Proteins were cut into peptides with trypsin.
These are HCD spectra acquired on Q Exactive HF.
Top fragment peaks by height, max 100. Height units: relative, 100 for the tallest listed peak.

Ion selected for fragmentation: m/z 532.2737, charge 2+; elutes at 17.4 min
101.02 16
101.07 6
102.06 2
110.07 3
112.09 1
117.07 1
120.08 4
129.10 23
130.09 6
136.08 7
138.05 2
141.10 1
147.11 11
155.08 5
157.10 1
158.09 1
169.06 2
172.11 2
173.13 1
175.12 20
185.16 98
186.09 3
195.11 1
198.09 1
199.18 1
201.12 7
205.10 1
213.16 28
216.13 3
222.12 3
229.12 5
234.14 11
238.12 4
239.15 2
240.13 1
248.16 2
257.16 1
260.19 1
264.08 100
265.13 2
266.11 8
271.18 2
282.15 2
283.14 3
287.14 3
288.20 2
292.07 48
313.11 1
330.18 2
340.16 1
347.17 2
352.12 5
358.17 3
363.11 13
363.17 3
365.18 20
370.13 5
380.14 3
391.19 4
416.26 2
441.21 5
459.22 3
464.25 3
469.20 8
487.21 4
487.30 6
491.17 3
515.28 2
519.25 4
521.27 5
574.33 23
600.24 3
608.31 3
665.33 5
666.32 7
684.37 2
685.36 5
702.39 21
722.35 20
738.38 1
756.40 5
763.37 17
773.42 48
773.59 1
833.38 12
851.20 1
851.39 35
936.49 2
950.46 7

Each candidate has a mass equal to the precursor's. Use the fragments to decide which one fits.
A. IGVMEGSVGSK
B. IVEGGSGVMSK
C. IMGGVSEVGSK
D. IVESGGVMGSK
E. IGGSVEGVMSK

Select B (IVEGGSGVMSK).

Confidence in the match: 99%
What each peak is: 185.16 = a2 | 851.39 = y9 | 213.16 = b2 | 129.10 = y1-18 | 722.35 = y8 | 365.18 = y3 | 833.38 = y9-18 | 234.14 = y2 | 147.11 = y1 | 950.46 = y10 | 130.09 = y1-17 | 665.33 = y7 | 521.27 = y5 | 608.31 = y6 | 464.25 = y4 | 216.13 = y2-18 | 102.06 = immonium E | 347.17 = y3-18